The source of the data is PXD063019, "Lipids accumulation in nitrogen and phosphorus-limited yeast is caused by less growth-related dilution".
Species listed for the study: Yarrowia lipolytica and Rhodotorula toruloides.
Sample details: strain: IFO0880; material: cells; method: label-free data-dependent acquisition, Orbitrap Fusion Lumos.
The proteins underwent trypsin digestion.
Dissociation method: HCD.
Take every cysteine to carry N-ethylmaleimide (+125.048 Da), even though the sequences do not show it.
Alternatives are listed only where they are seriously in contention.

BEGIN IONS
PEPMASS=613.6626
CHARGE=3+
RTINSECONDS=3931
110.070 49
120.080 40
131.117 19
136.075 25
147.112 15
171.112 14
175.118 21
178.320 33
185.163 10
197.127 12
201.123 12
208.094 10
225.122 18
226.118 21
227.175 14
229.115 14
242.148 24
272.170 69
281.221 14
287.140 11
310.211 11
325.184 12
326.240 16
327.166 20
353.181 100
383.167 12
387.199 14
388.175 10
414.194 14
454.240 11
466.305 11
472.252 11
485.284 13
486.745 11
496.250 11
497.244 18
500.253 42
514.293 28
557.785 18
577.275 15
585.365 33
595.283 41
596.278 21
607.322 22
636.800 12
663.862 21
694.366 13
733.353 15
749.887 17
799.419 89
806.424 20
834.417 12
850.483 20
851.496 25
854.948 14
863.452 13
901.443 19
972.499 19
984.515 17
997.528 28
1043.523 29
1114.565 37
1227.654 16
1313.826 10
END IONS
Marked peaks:
175.12: y1
272.17: y2
514.29: y4
901.44: y7
972.50: y8
486.75: y8^2
1043.52: y9
1114.57: y10
557.79: y10^2
1227.65: y11
663.86: y12^2
799.42: y15^2
863.45: y16^2
242.15: b2
414.19: b4
854.95: y16-NH3^2
225.12: b2-NH3
850.48: b9-NH3
110.07: imm(H)
136.08: imm(Y)
Top candidate: LQGDVVLAAAYSHELPR [99%]
Mods: none
Chemical formula: C82H131N23O25
Theoretical neutral mass: 1837.9686 Da
Explained intensity: 39%
Bond coverage: 12 of 16
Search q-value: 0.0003
Order taken from the database: G3-D4, Y11-H13, E14-L15